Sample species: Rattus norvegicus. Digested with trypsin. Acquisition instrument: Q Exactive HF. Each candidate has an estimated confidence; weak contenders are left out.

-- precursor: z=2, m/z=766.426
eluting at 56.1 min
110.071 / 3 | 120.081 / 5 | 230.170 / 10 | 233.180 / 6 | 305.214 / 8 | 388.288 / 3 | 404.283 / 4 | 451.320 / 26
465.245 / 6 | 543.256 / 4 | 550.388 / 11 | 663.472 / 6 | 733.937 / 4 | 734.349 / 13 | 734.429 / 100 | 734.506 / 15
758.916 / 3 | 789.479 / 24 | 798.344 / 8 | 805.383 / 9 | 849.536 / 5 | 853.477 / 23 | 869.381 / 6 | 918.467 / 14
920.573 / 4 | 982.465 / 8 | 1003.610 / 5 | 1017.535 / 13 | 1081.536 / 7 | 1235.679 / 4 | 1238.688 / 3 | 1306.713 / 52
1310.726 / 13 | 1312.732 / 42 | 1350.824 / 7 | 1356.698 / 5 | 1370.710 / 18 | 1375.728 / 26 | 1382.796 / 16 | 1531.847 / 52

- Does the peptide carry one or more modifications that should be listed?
  Yes, it is modified: a TMTpro tag on the N-terminus, carbamidomethylation on C1, oxidation on M2 and a TMTpro tag on K8.

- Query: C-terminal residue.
  K (lysine).

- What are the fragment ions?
  305.214 (tag ion); 451.320 (y1); 465.245 (b1); 550.388 (y2); 663.472 (y3); 734.349 (b4-CH4SO); 734.429 (p-CH4SO^2+); 734.506 (y4); 798.344 (b4); 805.383 (b5-CH4SO); 849.536 (y5); 869.381 (b5); 918.467 (b6-CH4SO); 920.573 (y6); 982.465 (b6); 1003.610 (y7-CH4SO); 1017.535 (b7-CH4SO); 1081.536 (b7); 1531.847 (p)

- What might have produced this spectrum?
  (+304.21)-C(+57.02)M(+15.99)ADALVK(+304.21)
Assignment confidence: 99%

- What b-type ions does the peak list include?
  b1, b4, b5, b6 and b7.